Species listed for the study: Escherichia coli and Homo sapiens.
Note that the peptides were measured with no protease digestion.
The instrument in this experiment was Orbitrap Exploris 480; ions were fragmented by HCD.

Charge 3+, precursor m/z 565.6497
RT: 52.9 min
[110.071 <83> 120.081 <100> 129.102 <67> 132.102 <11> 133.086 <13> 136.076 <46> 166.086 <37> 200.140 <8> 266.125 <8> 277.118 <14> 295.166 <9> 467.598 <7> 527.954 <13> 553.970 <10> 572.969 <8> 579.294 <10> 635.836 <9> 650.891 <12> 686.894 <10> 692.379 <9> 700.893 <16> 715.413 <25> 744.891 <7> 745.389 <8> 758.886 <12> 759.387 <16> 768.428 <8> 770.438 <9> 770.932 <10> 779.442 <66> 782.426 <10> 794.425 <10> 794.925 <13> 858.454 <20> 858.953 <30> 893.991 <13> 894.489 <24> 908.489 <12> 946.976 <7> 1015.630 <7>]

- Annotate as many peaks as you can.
  y1 132.102
y2 295.166
y8 1015.630
y10++ 650.891
y11++ 715.413
y12++ 779.442
b2 266.125
b11++ 700.893
b12++ 782.426
y12-H2O++ 770.438
y12-NH3++ 770.932
b9-NH3++ 579.294
b10-NH3++ 635.836
b11-NH3++ 692.379
imm. H 110.071
imm. Y 136.076

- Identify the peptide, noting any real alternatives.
  HQEERPIRQILYL (99%)

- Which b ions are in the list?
  b2, b11 and b12.

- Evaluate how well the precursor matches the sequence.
  Error in ppm: +0.5 (calculated m/z 565.6494).

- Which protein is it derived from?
  Eukaryotic translation initiation factor 3 subunit K (EIF3K, Q9UBQ5, Homo sapiens), residues 93 to 105.

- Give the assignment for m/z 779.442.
  The peak at m/z 779.442 is the ion y12++, which here means the last 12 residues (QEERPIRQILYL), charge 2+.